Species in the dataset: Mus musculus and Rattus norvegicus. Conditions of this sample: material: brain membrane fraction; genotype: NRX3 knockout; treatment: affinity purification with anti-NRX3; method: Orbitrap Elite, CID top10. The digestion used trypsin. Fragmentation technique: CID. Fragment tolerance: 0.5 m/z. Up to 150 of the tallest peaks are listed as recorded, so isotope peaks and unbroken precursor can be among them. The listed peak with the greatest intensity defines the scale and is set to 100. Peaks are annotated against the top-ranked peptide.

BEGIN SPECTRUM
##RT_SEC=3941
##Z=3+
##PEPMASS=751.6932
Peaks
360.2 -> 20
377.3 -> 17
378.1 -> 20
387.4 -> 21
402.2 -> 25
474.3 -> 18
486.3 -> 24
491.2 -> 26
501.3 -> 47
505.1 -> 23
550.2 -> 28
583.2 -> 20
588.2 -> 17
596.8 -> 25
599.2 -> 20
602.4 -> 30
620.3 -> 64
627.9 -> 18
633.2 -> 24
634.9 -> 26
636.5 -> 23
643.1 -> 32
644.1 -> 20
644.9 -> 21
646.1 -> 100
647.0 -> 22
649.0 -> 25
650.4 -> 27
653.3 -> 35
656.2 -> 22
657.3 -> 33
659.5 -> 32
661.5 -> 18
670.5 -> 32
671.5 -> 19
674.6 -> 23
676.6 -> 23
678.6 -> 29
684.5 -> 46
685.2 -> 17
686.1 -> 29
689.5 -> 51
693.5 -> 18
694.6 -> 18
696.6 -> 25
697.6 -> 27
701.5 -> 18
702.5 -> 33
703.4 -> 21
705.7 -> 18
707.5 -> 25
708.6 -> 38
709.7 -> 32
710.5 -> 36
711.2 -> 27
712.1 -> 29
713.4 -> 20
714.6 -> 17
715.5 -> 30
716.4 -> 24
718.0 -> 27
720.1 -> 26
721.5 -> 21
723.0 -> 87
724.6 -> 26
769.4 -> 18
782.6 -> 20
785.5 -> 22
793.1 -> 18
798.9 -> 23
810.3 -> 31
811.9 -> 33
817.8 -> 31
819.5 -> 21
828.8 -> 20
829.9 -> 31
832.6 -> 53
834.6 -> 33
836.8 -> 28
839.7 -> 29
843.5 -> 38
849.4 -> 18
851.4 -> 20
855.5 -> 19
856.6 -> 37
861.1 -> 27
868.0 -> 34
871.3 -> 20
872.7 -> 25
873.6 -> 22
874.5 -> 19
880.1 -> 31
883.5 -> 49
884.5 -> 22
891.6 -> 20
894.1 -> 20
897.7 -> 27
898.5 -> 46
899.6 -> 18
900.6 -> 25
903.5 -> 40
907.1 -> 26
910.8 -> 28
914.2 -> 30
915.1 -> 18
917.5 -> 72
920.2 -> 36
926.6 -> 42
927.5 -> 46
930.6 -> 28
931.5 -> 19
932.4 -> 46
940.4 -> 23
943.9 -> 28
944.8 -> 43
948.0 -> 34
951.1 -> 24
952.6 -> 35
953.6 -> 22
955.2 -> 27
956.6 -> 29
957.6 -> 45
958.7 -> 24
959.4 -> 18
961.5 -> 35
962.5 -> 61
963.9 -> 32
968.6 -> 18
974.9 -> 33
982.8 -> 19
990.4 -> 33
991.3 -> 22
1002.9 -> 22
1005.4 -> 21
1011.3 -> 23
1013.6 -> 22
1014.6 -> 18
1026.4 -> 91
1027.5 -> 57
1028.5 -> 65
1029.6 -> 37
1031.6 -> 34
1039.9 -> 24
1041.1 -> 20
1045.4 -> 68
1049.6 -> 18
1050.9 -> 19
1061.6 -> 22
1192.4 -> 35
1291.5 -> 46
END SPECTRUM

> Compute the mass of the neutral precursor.
2252.058 Da, where the mass equals 3 times (m/z − 1.00728).

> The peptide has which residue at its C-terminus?
That is arginine (R).

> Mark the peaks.
y3 +NLR 402.2
y4 +V 501.3
y5 +T 602.4
y6 +S 689.5
y9 +SEG 962.5
y10 +V 1061.6
y12++ +IF 661.5
y13++ +I 718.0
y18++ 974.9
b5 550.2
b9 932.4
b10 +I 1045.4
b11 +F 1192.4
b11++ 596.8
b12 +V 1291.5
b18++ 926.6

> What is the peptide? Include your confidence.
1. SC[+57.0215]GMNPDGIIFVSEGSTVNLR 0.99